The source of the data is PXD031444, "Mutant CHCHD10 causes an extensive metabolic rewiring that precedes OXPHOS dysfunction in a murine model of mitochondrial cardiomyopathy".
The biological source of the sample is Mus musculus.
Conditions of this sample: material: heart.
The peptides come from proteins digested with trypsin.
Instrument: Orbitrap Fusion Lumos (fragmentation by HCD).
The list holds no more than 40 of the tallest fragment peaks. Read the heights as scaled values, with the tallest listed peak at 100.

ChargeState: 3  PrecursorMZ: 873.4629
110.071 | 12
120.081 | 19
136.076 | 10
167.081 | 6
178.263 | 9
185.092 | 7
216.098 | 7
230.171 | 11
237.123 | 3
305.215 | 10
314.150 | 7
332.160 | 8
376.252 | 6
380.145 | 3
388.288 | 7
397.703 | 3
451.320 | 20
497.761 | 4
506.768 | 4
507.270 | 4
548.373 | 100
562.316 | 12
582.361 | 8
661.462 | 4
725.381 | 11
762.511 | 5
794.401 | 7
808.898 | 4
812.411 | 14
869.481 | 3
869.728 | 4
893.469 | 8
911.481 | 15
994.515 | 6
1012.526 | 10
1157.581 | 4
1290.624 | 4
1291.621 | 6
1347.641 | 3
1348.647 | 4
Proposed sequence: (+304.21)-AGEYSVTYDGFNTFTIPK(+304.21)
Est. probability: 99%
Chemical formula: C109[13C]14H182N22[15N]4O36
Share of listed intensity explained: 74%
Peak identities:
110.071 | 12 none
120.081 | 19 immonium F
136.076 | 10 immonium Y
167.081 | 6 none
178.263 | 9 none
185.092 | 7 none
216.098 | 7 internal NT
230.171 | 11 none
237.123 | 3 none
305.215 | 10 tag ion
314.150 | 7 none
332.160 | 8 none
376.252 | 6 b1
380.145 | 3 internal EYS
388.288 | 7 none
397.703 | 3 none
451.320 | 20 y1
497.761 | 4 none
506.768 | 4 none
507.270 | 4 none
548.373 | 100 y2
562.316 | 12 b3
582.361 | 8 none
661.462 | 4 y3
725.381 | 11 b4
762.511 | 5 y4
794.401 | 7 b5-18
808.898 | 4 none
812.411 | 14 b5
869.481 | 3 none
869.728 | 4 none
893.469 | 8 b6-18
911.481 | 15 b6
994.515 | 6 b7-18
1012.526 | 10 b7
1157.581 | 4 b8-18
1290.624 | 4 b9
1291.621 | 6 b9 isotope
1347.641 | 3 b10
1348.647 | 4 b10 isotope